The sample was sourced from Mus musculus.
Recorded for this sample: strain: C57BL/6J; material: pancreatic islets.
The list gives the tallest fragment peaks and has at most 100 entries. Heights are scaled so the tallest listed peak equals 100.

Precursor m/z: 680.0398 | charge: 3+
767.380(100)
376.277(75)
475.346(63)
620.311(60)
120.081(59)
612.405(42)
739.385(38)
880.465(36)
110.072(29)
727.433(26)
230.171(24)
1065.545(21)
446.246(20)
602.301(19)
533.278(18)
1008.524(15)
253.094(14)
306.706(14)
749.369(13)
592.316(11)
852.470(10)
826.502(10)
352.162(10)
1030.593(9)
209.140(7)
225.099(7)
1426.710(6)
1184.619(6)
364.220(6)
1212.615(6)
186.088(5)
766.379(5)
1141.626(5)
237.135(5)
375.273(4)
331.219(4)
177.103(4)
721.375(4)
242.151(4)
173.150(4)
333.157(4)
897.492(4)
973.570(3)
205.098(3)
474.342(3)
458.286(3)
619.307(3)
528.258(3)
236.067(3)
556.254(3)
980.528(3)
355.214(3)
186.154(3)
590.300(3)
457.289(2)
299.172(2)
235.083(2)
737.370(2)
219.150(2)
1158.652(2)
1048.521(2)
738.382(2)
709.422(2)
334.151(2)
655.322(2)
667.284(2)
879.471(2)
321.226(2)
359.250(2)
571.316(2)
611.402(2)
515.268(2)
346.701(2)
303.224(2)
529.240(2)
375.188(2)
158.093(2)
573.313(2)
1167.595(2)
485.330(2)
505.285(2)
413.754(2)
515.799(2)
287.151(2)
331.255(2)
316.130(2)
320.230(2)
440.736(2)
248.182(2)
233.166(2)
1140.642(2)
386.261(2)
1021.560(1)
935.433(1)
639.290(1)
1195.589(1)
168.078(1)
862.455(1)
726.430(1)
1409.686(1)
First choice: [TMT6plex]-TN[Deamidated]SSFIQGFVDHVK[TMT6plex] - confident
Elemental formula: C87[13C]8H146N20[15N]2O27 | Monoisotopic mass: 2037.0937 Da
Interpreted peaks:
Imm-H: 110.072
Imm-F: 120.081
int(QG-CO): 158.093
int(GF-CO): 177.103
int(QG): 186.088
int(GF): 205.098
int(HV-CO): 209.140
int(DH-CO): 225.099
tag ion: 230.171
int(HV): 237.135
int(IQ): 242.151
int(DH): 253.094
int(IQG): 299.172
a1: 303.224
y3 2+: 306.706
b1: 331.219
int(QGF): 333.157
int(VDH): 352.162
y4-H2O 2+: 355.214
y1-NH3: 359.250
y4 2+: 364.220
y1: 376.277
y5 2+: 413.754
b2: 446.246
y2: 475.346
a3: 505.285
b3-H2O: 515.268
y7 2+: 515.799
b3: 533.278
y8-NH3 2+: 571.316
a4: 592.316
b4-H2O: 602.301
y3: 612.405
b4: 620.311
y4-H2O: 709.422
y4: 727.433
a5: 739.385
b5-H2O: 749.369
b5: 767.380
y5: 826.502
a6: 852.470
b6-H2O: 862.455
b6: 880.465
y6: 973.570
a7: 980.528
b7: 1008.524
y7: 1030.593
b8-NH3: 1048.521
b8: 1065.545
y8-H2O: 1140.642
y8-NH3: 1141.626
y8: 1158.652
a9: 1184.619
b9-NH3: 1195.589
b9: 1212.615
b11-NH3: 1409.686
b11: 1426.710